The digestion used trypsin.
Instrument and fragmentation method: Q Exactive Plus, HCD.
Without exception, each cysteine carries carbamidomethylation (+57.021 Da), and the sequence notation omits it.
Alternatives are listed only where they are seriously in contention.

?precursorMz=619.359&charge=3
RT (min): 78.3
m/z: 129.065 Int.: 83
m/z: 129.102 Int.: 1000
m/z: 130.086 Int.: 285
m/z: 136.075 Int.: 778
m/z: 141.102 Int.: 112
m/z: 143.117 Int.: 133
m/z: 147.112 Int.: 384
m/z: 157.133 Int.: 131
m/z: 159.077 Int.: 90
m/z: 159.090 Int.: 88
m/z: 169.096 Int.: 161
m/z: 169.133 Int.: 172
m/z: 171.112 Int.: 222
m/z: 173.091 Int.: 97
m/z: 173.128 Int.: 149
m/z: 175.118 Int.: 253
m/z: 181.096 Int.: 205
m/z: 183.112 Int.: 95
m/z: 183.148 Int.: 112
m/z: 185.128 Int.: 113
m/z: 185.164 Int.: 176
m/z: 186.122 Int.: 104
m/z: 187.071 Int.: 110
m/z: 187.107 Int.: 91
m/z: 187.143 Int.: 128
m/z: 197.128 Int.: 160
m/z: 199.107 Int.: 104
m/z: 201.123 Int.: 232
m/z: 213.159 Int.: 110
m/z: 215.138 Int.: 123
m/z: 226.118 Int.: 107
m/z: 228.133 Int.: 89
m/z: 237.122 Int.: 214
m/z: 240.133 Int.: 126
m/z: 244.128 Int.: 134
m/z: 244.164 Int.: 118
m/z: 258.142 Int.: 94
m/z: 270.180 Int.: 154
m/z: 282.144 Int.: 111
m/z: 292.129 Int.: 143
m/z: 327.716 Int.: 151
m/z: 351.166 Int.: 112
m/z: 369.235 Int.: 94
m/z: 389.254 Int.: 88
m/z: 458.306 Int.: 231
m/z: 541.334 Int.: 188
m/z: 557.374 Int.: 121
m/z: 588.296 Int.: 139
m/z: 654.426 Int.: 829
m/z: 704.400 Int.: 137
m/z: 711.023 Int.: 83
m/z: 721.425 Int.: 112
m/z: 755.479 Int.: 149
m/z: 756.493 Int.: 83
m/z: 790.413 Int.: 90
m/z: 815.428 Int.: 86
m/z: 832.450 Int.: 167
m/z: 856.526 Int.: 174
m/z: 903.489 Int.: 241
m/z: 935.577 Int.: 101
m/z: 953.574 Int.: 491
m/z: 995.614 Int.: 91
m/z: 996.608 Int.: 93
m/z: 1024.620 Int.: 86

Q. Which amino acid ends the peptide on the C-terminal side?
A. R = arginine.

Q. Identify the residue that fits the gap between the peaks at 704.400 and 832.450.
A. A residue mass of 128.059, that of glutamine (Q), matches the observed gap of 128.050.

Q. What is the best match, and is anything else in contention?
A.
1. KIVAEYQAPTTPVIVAR (prob. 0.99)

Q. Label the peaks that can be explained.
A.
136.075  imm Y
175.118  y1
327.716  y6++
369.235  y7-H2O++
458.306  y4
541.334  b5
557.374  y5
654.426  y6
704.400  b6
755.479  y7
815.428  b7-NH3
832.450  b7
856.526  y8
903.489  b8
935.577  y9-H2O
953.574  y9
1024.620  y10

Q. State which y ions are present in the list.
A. y1, y4, y5, y6, y7, y8, y9 and y10.

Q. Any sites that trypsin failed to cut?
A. The enzyme failed to cut after K1, giving a count of 1.